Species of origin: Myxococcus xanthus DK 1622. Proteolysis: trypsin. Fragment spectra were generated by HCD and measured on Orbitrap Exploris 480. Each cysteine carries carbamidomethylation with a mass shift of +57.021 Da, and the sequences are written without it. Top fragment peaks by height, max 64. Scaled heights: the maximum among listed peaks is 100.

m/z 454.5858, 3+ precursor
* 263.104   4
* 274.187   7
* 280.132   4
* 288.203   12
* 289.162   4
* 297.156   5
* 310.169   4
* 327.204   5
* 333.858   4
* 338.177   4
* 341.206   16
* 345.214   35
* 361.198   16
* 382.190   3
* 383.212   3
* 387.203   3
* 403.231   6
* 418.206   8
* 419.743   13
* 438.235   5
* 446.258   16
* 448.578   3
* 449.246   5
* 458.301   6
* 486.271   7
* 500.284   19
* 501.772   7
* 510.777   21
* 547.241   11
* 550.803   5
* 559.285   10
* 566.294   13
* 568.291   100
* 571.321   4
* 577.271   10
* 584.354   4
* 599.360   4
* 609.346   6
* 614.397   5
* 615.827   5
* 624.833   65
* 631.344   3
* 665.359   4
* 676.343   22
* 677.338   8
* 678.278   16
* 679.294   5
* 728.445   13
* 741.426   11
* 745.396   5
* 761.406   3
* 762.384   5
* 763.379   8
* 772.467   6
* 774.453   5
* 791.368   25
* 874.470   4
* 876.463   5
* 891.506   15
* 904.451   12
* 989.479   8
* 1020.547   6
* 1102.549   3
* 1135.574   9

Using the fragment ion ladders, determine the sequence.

From precursor m/z 454.5858 and charge 3+, the neutral mass comes to 1360.736 Da.

From a start of water plus a proton (19.018), the y ions read from the C-terminal end:
y? 345.214: +326.196 = an unassigned stretch
y? 458.301: +113.087 = L/I
y? 614.397: +156.096 = R
y? 728.445: +114.048 = N
y? 891.506: +163.061 = Y
y? 1020.547: +129.041 = E
y? 1135.574: +115.027 = D
Interval from the last y ion to the full peptide (MH+): 226.17 = perhaps L/I + L/I

Result: [226.17]DEYNRL[326.196], incomplete where a mass is shown. Read L as L or I.

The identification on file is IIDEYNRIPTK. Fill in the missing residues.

- II: calculated 226.168, observed 226.17
- PTK: calculated 326.195, observed 326.196
Calculated mass 1360.735 Da; observed 1360.736 Da.

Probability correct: 99%
Fragment ions: y9(2+) (568.291) | y10(2+) (624.833) | y3 (345.214) | y8(2+) (510.777) | y7(2+) (446.258) | y7 (891.506) | y6 (728.445) | b7 (904.451) | y9-18(2+) (559.285) | y9 (1135.574) | y8-18(2+) (501.772) | y8 (1020.547) | y4 (458.301) | a7 (876.463) | y3-18 (327.204) | y10-18(2+) (615.827) | y5 (614.397) | y7-17 (874.470) | parent-18(3+) (448.578)